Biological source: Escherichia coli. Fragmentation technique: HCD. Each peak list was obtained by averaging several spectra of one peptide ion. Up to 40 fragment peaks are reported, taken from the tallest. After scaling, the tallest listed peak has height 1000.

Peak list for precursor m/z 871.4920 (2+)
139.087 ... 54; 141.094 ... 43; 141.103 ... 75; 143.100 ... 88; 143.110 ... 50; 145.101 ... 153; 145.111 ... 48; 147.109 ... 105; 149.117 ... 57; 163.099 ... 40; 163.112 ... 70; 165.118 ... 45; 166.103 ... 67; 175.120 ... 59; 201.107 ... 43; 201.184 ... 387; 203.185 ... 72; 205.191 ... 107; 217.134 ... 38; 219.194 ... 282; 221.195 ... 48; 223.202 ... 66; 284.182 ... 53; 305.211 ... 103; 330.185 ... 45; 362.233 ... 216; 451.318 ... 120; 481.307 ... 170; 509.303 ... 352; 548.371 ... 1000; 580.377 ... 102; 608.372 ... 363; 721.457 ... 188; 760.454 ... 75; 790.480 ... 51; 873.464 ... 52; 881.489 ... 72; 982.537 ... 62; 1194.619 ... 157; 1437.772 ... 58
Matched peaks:
451.318  y1
548.371  y2
760.454  y4
362.233  b1
509.303  b2
608.372  b3
721.457  b4
881.489  b5
982.537  b6
1194.619  b8
481.307  a2
580.377  a3
305.211  tag ion
Call: [iTRAQ8plex]-GFVIC[Carbamidomethyl]TPDPK[iTRAQ8plex]
ID confidence: almost certain, 99%
Modifications: an iTRAQ 8-plex tag on the N-terminus, carbamidomethylation on C5 and an iTRAQ 8-plex tag on K10 | Calculated monoisotopic mass: 1740.9694 Da | Matched intensity: 57% | Backbone bonds with an ion: 8 of 9 | From protein: L-arabinose-binding periplasmic protein (araF, P02924) | Organism: Escherichia coli